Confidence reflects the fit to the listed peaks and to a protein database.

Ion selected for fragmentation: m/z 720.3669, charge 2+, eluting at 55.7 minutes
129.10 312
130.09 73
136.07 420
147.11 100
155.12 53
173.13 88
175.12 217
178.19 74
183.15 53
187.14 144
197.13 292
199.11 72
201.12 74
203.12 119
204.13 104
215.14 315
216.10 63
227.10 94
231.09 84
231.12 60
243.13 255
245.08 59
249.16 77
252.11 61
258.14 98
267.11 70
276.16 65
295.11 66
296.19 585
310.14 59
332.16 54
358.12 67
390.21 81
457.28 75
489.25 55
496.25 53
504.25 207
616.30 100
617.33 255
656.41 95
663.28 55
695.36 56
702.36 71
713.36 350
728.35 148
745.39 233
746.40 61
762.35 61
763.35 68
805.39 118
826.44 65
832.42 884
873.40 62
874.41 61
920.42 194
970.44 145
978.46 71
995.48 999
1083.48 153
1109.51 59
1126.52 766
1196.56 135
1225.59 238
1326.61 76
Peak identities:
175.12 → y1+
390.21 → y4+
504.25 → y5+
617.33 → y6+
745.39 → y7+
832.42 → y8+
995.48 → y9+
1126.52 → y10+
1225.59 → y11+
215.14 → b2+
978.46 → y9-NH3+
1109.51 → y10-NH3+
197.13 → b2-H2O+
296.19 → b3-H2O+
805.39 → b7-H2O+
187.14 → a2+
173.13 → internal TV-CO
201.12 → internal TV
216.10 → internal SQ
267.11 → internal MY-CO
295.11 → internal MY
332.16 → internal TVM
136.07 → imm(Y)
Peptide call: LTVMYSQINGASR 99%
PTMs: none | Chemical formula: C61H102N18O20S | Cleavages seen: 9 of 12 | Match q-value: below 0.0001 | Organism: Homo sapiens

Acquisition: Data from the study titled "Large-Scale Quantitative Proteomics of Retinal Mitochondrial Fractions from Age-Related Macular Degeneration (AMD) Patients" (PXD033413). Species: Homo sapiens. Recorded for this sample: material: retinal pigment epithelium, organelle-enriched fraction; clinical group: early AMD (Minnesota Grading System stage 2). Enzyme: trypsin. These spectra were measured on Orbitrap Fusion Lumos.